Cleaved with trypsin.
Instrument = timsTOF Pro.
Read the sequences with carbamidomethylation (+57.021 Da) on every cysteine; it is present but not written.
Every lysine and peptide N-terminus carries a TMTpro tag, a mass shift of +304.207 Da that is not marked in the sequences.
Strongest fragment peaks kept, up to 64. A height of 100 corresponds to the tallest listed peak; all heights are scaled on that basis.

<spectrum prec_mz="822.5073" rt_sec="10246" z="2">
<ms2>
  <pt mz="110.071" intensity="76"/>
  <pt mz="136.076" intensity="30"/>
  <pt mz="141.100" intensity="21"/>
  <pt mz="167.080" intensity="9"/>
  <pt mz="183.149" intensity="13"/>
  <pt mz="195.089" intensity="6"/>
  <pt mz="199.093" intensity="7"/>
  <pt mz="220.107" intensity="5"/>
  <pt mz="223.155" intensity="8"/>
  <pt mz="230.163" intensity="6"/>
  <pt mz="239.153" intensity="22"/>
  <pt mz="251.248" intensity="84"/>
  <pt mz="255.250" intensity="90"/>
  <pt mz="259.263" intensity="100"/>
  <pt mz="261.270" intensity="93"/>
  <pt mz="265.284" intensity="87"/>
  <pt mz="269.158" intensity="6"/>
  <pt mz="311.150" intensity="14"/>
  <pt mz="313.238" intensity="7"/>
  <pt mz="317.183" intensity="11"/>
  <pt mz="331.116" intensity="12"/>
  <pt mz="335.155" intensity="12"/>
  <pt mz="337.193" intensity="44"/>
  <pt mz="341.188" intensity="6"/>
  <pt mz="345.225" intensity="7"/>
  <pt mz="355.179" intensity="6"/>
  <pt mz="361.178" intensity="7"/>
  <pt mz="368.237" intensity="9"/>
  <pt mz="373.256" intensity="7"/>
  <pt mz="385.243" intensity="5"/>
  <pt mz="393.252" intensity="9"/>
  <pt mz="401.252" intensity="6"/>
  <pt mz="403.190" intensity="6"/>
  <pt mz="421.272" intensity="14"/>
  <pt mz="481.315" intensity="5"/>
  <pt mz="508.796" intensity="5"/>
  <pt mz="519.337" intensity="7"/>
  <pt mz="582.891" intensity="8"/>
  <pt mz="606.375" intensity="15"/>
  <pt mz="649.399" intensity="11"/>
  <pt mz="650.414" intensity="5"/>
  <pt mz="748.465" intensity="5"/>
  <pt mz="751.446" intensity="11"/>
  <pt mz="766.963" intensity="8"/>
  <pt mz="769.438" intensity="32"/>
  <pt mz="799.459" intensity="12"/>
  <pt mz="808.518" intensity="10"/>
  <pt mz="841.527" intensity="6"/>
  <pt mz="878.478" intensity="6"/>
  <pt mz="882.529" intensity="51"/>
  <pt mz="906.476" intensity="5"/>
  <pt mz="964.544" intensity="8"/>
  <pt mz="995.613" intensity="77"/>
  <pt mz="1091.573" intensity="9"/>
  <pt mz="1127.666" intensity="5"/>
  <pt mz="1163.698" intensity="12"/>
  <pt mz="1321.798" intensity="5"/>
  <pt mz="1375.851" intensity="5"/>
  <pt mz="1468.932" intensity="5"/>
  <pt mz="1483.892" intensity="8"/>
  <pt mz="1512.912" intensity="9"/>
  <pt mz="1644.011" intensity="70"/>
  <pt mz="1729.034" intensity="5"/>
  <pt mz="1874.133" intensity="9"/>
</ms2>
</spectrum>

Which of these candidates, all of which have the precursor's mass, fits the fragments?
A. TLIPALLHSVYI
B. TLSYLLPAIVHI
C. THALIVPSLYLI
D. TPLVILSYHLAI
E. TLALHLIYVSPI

B, TLSYLLPAIVHI.

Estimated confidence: 99%
Marked peaks: 269.158 = y2, 481.315 = y4, 649.399 = y6, 519.337 = b2, 606.375 = b3, 769.438 = b4, 882.529 = b5, 995.613 = b6, 1163.698 = b8, 1375.851 = b10, 1512.912 = b11, 751.446 = b4-H2O, 1644.011 = prec, 110.071 = H immonium, 136.076 = Y immonium